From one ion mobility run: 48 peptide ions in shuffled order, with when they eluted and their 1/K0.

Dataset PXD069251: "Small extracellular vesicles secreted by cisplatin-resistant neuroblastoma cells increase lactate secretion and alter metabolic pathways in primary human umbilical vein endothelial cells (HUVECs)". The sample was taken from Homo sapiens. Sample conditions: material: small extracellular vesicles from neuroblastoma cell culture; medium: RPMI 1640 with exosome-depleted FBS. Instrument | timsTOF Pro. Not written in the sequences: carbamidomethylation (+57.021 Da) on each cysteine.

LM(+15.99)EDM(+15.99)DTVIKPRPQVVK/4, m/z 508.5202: 18.3 min, 1/K0 0.828
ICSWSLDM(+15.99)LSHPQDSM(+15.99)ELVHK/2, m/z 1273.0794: 32.8 min, 1/K0 1.275
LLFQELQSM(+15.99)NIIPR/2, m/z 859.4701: 46.5 min, 1/K0 1.083
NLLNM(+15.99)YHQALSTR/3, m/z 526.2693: 26.2 min, 1/K0 0.856
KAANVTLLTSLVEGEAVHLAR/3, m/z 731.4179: 45.7 min, 1/K0 0.995
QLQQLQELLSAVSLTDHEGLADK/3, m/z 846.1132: 53.5 min, 1/K0 1.083
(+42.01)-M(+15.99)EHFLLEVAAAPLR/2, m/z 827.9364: 48.7 min, 1/K0 1.082
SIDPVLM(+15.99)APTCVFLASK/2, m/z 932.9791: 46.7 min, 1/K0 1.141
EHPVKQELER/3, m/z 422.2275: 8.1 min, 1/K0 0.734
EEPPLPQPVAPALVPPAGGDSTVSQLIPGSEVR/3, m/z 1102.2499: 51.0 min, 1/K0 1.099
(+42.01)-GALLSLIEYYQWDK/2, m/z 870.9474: 41.3 min, 1/K0 1.130
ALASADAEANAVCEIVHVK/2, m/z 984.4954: 36.7 min, 1/K0 1.293
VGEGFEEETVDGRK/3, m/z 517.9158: 17.4 min, 1/K0 0.805
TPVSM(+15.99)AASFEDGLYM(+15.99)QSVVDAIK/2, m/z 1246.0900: 46.7 min, 1/K0 1.304
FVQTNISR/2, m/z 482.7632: 20.4 min, 1/K0 0.871
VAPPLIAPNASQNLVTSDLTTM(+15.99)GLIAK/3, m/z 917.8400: 49.1 min, 1/K0 1.110
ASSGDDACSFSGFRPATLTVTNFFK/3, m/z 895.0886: 48.6 min, 1/K0 0.963
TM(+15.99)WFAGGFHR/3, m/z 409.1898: 26.1 min, 1/K0 0.732
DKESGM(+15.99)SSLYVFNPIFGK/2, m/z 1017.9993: 44.3 min, 1/K0 1.175
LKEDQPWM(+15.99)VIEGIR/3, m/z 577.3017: 37.7 min, 1/K0 0.810
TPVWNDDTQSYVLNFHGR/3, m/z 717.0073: 36.2 min, 1/K0 0.935
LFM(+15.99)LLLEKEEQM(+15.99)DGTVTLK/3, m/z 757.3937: 41.1 min, 1/K0 0.998
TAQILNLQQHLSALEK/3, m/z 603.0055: 36.6 min, 1/K0 0.859
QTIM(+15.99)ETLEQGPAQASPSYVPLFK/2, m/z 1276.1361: 45.8 min, 1/K0 1.297
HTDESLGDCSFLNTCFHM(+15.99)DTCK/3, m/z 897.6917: 30.5 min, 1/K0 1.036
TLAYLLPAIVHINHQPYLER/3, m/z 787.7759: 44.3 min, 1/K0 0.995
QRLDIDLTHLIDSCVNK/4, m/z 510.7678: 41.3 min, 1/K0 0.823
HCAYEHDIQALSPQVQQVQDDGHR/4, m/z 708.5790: 23.7 min, 1/K0 0.951
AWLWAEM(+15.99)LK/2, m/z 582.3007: 41.7 min, 1/K0 0.903
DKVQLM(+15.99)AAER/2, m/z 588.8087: 11.6 min, 1/K0 0.919
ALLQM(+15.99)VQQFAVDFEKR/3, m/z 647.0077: 48.5 min, 1/K0 0.909
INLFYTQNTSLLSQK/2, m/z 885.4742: 41.4 min, 1/K0 1.124
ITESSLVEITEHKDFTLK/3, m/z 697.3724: 34.8 min, 1/K0 0.952
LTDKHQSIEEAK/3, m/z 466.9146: 8.0 min, 1/K0 0.801
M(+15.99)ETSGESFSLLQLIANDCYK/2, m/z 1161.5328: 54.0 min, 1/K0 1.230
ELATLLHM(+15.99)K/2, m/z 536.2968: 20.7 min, 1/K0 0.890
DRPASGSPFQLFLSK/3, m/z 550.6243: 42.3 min, 1/K0 0.769
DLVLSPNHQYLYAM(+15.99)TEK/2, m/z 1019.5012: 31.5 min, 1/K0 1.186
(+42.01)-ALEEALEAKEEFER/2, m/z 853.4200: 34.8 min, 1/K0 1.126
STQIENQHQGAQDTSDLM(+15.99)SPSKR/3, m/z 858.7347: 11.7 min, 1/K0 1.046
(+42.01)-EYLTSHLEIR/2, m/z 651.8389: 33.2 min, 1/K0 0.974
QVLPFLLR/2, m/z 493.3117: 44.0 min, 1/K0 0.862
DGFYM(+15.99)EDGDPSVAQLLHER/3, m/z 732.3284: 39.4 min, 1/K0 0.991
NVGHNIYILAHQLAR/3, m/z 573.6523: 31.6 min, 1/K0 0.863
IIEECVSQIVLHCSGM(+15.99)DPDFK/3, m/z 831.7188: 38.8 min, 1/K0 0.983
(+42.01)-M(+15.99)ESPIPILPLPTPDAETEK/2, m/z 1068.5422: 54.5 min, 1/K0 1.204
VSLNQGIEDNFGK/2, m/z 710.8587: 29.4 min, 1/K0 0.974
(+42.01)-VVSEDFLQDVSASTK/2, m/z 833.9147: 48.0 min, 1/K0 1.084